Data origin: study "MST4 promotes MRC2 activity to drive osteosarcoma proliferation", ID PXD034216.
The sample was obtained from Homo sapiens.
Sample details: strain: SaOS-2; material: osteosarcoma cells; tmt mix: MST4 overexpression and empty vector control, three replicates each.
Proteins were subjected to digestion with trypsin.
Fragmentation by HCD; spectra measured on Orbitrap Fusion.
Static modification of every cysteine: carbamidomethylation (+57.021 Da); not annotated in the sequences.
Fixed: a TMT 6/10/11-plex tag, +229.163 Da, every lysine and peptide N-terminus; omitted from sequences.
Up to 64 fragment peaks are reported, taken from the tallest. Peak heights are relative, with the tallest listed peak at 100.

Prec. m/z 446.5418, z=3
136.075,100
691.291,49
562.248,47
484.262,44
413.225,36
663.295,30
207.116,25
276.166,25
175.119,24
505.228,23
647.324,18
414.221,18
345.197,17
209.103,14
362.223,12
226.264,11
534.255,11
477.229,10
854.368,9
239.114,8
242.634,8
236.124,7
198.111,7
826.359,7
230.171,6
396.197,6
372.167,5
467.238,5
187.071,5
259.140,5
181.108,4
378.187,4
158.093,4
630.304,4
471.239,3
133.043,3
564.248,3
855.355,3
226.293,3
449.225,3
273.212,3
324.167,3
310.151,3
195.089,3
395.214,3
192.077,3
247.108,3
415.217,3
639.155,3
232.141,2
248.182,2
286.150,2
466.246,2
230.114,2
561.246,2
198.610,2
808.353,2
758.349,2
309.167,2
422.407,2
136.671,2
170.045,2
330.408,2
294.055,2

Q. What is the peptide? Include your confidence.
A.
* DCGEYAHTR: firm

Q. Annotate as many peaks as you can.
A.
133.043 Imm-C(cam)
136.075 Imm-Y
158.093 y(1)-NH3
175.119 y(1)
181.108 AH-CO internal
187.071 GE internal
198.111 y(3)-H2O++
207.116 y(3)++
209.103 AH internal
230.171 cleaved tag
239.114 HT internal
242.634 y(4)++
259.140 y(2)-NH3
276.166 y(2)
310.151 AHT internal
324.167 y(5)++
345.197 b(1)
372.167 YAH internal
395.214 y(3)-H2O
396.197 y(3)-NH3
413.225 y(3)
467.238 y(4)-NH3
477.229 a(2)
484.262 y(4)
505.228 b(2)
534.255 a(3)
562.248 b(3)
630.304 y(5)-NH3
647.324 y(5)
663.295 a(4)
691.291 b(4)

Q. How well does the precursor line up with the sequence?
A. The computed m/z is 446.5417; the error is therefore +0.2 ppm.

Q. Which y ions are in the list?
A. y1, y2, y3, y4 and y5.

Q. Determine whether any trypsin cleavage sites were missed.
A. No, none.